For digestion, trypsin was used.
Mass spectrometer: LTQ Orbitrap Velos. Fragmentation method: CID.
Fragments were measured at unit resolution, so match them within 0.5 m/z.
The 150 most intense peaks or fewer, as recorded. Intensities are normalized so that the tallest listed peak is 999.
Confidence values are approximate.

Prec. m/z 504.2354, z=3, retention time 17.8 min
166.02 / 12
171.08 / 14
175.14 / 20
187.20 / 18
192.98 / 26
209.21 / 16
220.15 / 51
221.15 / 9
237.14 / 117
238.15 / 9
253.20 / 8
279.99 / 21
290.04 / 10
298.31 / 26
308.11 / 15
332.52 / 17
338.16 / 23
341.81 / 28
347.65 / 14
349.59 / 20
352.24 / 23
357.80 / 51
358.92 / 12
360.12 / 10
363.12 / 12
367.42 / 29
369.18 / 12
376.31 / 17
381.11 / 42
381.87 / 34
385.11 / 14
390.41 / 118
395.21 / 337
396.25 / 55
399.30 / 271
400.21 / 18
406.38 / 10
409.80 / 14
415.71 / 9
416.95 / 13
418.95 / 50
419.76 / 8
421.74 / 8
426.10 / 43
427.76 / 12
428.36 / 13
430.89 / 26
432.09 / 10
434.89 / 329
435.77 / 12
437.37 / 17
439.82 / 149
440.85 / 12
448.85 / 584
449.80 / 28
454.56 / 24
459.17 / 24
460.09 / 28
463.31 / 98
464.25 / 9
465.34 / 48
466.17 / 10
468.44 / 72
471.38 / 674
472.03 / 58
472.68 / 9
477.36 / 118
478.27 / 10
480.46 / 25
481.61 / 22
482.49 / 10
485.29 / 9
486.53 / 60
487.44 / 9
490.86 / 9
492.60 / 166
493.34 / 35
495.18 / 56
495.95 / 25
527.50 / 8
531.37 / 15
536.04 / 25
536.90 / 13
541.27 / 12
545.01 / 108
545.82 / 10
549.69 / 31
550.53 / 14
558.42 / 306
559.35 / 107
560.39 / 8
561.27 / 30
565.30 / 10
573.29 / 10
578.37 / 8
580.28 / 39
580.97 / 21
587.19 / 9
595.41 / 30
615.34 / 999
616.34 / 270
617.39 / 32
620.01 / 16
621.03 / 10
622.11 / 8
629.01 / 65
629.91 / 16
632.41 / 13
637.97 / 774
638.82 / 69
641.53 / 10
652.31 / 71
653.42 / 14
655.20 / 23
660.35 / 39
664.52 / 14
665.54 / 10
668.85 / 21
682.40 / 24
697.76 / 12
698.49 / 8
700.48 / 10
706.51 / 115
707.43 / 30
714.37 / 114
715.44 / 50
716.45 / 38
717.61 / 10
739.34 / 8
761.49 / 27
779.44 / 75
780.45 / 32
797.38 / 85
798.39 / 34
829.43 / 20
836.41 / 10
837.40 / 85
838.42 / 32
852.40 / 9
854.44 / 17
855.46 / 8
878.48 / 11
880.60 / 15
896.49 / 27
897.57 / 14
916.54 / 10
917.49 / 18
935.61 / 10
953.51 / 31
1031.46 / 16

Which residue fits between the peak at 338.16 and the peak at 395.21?
They sit 57.05 apart, and that matches glycine (G) (residue mass 57.02).

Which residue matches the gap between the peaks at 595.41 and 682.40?
The gap amounts to 86.99; the matching residue is serine (S) at residue mass 87.03.

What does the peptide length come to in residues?
It has 13 residues.

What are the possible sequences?
VHDKDSDVGYGYR (prob. 99%)

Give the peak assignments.
338.16 [y2], 395.21 [y3], 558.42 [y4], 615.34 [y5], 714.37 [y6], 357.80 [y6(2+)], 829.43 [y7], 580.28 [y10(2+)], 637.97 [y11(2+)], 706.51 [y12(2+)], 471.38 [y12(3+)], 237.14 [b2], 352.24 [b3], 595.41 [b5], 682.40 [b6], 341.81 [b6(2+)], 797.38 [b7], 399.30 [b7(2+)], 896.49 [b8], 448.85 [b8(2+)], 953.51 [b9], 477.36 [b9(2+)], 668.85 [b12(2+)], 463.31 [b4-17], 390.41 [b7-18(2+)], 439.82 [b8-18(2+)], 396.25 [y3 isotope], 464.25 [b4-17 isotope], 559.35 [y4 isotope], 616.34 [y5 isotope], 715.44 [y6 isotope], 798.39 [b7 isotope], 897.57 [b8 isotope]

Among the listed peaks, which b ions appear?
b2, b3, b5, b6, b7, b8, b9 and b12.

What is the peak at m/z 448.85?
What appears at m/z 448.85 is b8(2+), namely the first 8 residues (VHDKDSDV), charge 2+.